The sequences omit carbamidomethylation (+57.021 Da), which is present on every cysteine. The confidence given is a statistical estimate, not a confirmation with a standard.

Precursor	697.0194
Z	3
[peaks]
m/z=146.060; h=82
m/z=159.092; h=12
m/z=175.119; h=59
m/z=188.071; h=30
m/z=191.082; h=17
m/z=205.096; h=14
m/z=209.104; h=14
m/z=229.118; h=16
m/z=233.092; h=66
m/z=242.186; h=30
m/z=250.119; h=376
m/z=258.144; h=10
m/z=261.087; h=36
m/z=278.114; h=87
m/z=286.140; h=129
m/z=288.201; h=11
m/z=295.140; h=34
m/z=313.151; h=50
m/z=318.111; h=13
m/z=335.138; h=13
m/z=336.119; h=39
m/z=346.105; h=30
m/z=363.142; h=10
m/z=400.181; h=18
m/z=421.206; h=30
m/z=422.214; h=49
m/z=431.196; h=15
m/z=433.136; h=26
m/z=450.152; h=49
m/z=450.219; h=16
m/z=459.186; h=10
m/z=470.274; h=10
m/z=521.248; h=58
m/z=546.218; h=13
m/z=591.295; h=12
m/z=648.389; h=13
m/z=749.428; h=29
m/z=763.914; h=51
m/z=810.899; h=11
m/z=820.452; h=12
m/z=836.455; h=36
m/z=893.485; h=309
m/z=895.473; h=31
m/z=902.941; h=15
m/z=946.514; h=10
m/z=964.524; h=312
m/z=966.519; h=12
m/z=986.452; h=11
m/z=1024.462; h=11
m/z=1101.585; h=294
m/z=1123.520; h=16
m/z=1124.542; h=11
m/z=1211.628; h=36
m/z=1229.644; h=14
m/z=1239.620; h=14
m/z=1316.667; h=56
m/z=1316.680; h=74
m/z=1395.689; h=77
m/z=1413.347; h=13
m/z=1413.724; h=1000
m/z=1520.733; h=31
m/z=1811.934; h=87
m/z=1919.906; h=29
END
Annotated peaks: y1+ +R at 175.119; y2+ +I at 288.201; y5+ +NFV at 648.389; y6+ +T at 749.428; y7+ +S at 836.455; y8+ +G at 893.485; y9+ +A at 964.524; y10+ +H at 1101.585; y11+ +Q at 1229.644; y12+ +S at 1316.667; y13+ +P at 1413.724; y14++ +I at 763.914; y15++ +I at 820.452; y17+ +GD at 1811.934; b2+ +NY at 278.114; b3+ +G at 335.138; y9-H2O+ at 946.514; y11-H2O+ at 1211.628; y13-H2O+ at 1395.689; b2-NH3+ at 261.087; b3-NH3+ at 318.111; b4-NH3+ at 433.136; b5-NH3+ at 546.218; a2+ at 250.119; int HA at 209.104; int DI at 229.118; int GDI at 286.140; int PSQ-H2O at 295.140; int PSQ at 313.151; int YGD at 336.119; int PSQHA at 521.248
Candidates, best first:
* NYGDIIPSQHAGSTNFVIR (99%)
Mods: none
Formula: C92H141N27O29
Precursor error: -1.2 ppm
Explained intensity: 81%
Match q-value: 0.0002
Stretches of unproven order: N1-Y2, N15-V17

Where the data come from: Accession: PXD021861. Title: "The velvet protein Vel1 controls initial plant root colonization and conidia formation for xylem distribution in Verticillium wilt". The sample comes from Verticillium dahliae JR2. Conditions of this sample: strain: JR2; material: mycelium; medium: potato dextrose medium; time: 72 h growth; extract: GFP-Trap affinity pull-down. Peptides were produced with trypsin as the protease. Instrument for these spectra: Q Exactive HF. Multiply charged fragments may be listed at their singly charged m/z, since the data were charge-deconvoluted.